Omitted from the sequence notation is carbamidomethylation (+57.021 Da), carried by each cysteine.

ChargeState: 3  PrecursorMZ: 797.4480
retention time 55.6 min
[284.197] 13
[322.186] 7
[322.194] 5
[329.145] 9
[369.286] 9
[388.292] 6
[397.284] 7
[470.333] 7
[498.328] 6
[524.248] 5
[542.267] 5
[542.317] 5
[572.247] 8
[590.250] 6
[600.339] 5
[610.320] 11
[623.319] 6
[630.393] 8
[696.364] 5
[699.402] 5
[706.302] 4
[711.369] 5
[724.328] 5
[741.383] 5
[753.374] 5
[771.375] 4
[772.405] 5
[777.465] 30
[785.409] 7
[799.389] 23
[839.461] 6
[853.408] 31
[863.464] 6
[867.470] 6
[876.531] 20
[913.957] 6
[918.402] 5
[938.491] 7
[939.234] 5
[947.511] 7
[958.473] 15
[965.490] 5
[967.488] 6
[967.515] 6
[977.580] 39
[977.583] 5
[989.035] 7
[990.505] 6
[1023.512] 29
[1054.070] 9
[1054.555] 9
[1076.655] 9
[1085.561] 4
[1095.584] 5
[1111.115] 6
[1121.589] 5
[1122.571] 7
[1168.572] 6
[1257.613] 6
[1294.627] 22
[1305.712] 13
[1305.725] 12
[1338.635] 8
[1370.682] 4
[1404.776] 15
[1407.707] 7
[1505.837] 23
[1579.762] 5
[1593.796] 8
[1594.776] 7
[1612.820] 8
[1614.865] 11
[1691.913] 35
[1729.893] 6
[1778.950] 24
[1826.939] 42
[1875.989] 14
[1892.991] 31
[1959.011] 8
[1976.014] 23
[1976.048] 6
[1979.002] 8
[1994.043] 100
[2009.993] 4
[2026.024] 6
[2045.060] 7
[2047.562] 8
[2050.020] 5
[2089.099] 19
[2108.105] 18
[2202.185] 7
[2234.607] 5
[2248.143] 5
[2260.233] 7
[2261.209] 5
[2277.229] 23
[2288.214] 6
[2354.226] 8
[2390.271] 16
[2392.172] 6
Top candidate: LGLITNSWTVNDVTVFNQLKK
Confidence in the match: almost certain, 99%
Modifications: none | Formula: C109H176N28O32 | Calculated mass: 2389.3005 Da | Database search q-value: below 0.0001 | Residues whose order the peaks leave open: G2-L3, N11-D12, N17-Q18, L19-K21
Fragment assignments:
388.292,y3
630.393,y5
777.465,y6
876.531,y7
977.580,y8
1076.655,y9
1305.712,y11
1404.776,y12
1505.837,y13
1691.913,y14
1778.950,y15
1892.991,y16
1994.043,y17
1054.070,y18++
2277.229,y20
284.197,b3
397.284,b4
498.328,b5
699.402,b7
1875.989,y16-NH3
938.491,y16-NH3++
1976.014,y17-H2O
2089.099,y18-H2O
2202.185,y19-H2O
2260.233,y20-NH3
867.470,b8-H2O
369.286,a4
470.333,a5
329.145,int. VND

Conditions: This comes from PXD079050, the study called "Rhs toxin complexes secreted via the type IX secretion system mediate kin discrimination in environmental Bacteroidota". Organism(s): Chryseobacterium nematophagum. Experimental condition: material: culture supernatant (secreted proteins); time: overnight culture; extract: TCA precipitation. Peptides were generated by digestion with trypsin. Instrument | timsTOF HT.